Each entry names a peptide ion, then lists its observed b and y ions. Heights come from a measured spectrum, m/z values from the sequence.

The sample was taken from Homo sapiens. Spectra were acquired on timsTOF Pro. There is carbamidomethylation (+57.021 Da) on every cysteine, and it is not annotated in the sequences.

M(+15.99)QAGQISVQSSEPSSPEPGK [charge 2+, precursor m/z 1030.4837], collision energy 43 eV
276.101 59 b(2)
301.187 56 y(3)
347.138 85 b(3)
404.160 31 b(4)
430.230 55 y(4)
527.282 89 y(5)
532.218 100 b(5)
614.314 43 y(6)
645.302 72 b(6)
701.346 43 y(7)
732.334 35 b(7)
798.399 67 y(8)
831.403 25 b(8)
927.442 19 y(9)
959.461 39 b(9)
1014.474 21 y(10)
1046.494 32 b(10)
1101.506 63 y(11)
1133.526 10 b(11)
1229.564 20 y(12)
1262.568 10 b(12)
1328.633 9 y(13)
1415.665 10 y(14)
1528.749 29 y(15)
1533.685 52 b(15)

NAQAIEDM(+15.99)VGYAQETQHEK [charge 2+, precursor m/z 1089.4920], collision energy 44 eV
314.146 47 b(3)
385.183 36 b(4)
413.214 30 y(3)
498.267 67 b(5)
642.321 57 y(5)
742.337 26 b(7)
771.363 100 y(6)
889.372 56 b(8)
899.422 13 y(7)
970.459 13 y(8)
1133.522 65 y(9)
1190.544 55 y(10)
1208.525 12 b(11)
1536.663 12 b(14)

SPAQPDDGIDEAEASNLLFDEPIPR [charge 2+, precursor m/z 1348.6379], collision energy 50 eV
272.172 35 y(2)
384.188 33 b(4)
481.241 70 b(5)
482.309 77 y(4)
596.267 20 b(6)
611.351 100 y(5)
711.294 17 b(7)
726.378 93 y(6)
768.316 60 b(8)
873.446 23 y(7)
881.400 90 b(9)
986.531 68 y(8)
996.427 52 b(10)
1196.507 58 b(12)

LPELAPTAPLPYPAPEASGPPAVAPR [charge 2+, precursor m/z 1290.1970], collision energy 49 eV
272.172 63 y(2)
340.187 80 b(3)
524.308 20 b(5)
793.445 100 b(8)
890.498 87 b(9)

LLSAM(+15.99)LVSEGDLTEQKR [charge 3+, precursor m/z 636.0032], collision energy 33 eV
227.175 32 b(2)
303.214 29 y(2)
314.207 51 b(3)
331.185 19 y(5)^2
385.245 33 b(4)
387.727 53 y(6)^2
431.272 41 y(3)
445.241 43 y(7)^2
473.751 44 y(8)^2
532.280 51 b(5)
538.273 56 y(9)^2
560.315 92 y(4)
581.789 98 y(10)^2
631.323 55 y(11)^2
645.364 43 b(6)
661.363 100 y(5)
687.865 26 y(12)^2
744.432 29 b(7)
761.383 62 y(13)^2
774.447 85 y(6)
796.901 47 y(14)^2
840.417 29 y(15)^2
889.474 8 y(7)
946.495 53 y(8)
1075.538 30 y(9)
1132.555 21 b(11)
1162.570 63 y(10)
1261.638 42 y(11)

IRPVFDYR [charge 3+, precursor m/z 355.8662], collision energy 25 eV
270.192 20 b(2)
338.182 100 y(2)
367.245 15 b(3)
453.209 10 y(3)
466.314 29 b(4)
476.754 14 y(7)^2
600.278 14 y(4)
699.346 16 y(5)
796.399 6 y(6)

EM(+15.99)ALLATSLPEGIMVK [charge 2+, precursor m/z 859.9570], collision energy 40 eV
246.181 50 y(2)
277.085 69 b(2)
348.122 55 b(3)
377.222 36 y(3)
461.206 100 b(4)
547.327 15 y(5)
574.291 41 b(5)
645.328 26 b(6)
676.370 39 y(6)
746.375 6 b(7)
773.423 36 y(7)
833.407 31 b(8)
886.507 29 y(8)
946.491 6 b(9)
973.539 29 y(9)
1074.586 6 y(10)
1145.623 8 y(11)
1258.708 34 y(12)
1442.829 14 y(14)

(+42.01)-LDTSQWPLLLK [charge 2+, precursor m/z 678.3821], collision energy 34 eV
260.197 72 y(2)
271.129 59 b(2)
372.177 100 b(3)
373.281 50 y(3)
486.365 72 y(4)
583.418 87 y(5)
587.267 62 b(5)
769.497 63 y(6)
773.346 26 b(6)
897.556 34 y(7)
983.483 42 b(8)
984.588 12 y(8)
1085.635 11 y(9)
1200.662 13 y(10)

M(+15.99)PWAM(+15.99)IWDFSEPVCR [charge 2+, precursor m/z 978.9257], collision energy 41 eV
335.150 67 y(2)
431.175 86 b(3)
502.212 100 b(4)
531.271 68 y(4)
649.247 66 b(5)
660.313 43 y(5)
747.345 70 y(6)
762.331 66 b(6)
894.414 91 y(7)
948.411 53 b(7)
1009.441 23 y(8)
1063.438 11 b(8)
1195.520 25 y(9)
1210.506 32 b(9)
1297.538 12 b(10)
1426.581 27 b(11)

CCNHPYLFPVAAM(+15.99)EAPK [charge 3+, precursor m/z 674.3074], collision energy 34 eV
244.166 41 y(2)
296.144 70 y(5)^2
315.203 52 y(3)
321.069 30 b(2)
335.115 32 b(5)^2
367.181 48 y(7)^2
416.647 35 b(6)^2
416.715 26 y(8)^2
435.112 52 b(3)
444.245 33 y(4)
465.242 52 y(9)^2
473.189 63 b(7)^2
538.776 57 y(10)^2
546.723 91 b(8)^2
572.170 93 b(4)
591.281 30 y(5)
595.250 63 b(9)^2
662.318 28 y(6)
669.223 25 b(5)
680.302 44 b(11)^2
733.355 92 y(7)
832.286 48 b(6)
832.423 65 y(8)
929.476 66 y(9)
945.371 100 b(7)
1076.545 8 y(10)
1092.439 18 b(8)
1449.745 44 y(13)

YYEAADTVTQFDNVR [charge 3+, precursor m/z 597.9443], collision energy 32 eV
327.134 69 b(2)
503.257 35 y(4)
598.251 51 b(5)
633.310 79 y(11)^2
650.326 100 y(5)
713.278 27 b(6)
778.384 25 y(6)
879.432 43 y(7)

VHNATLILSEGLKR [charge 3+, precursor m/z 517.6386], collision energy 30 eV
237.135 39 b(2)
237.163 17 y(4)^2
301.685 16 y(5)^2
303.214 12 y(2)
318.677 22 b(6)^2
345.201 28 y(6)^2
351.178 15 b(3)
375.219 13 b(7)^2
401.743 11 y(7)^2
416.298 5 y(3)
422.215 13 b(4)
458.285 22 y(8)^2
473.319 30 y(4)
523.262 2 b(5)
565.351 12 y(10)^2
602.362 28 y(5)
636.346 39 b(6)
657.891 20 y(12)^2
689.394 100 y(6)
726.420 13 y(13)^2
749.430 18 b(7)
802.478 35 y(7)
862.515 15 b(8)
915.562 29 y(8)
1028.646 5 y(9)
1129.694 5 y(10)
1200.731 3 y(11)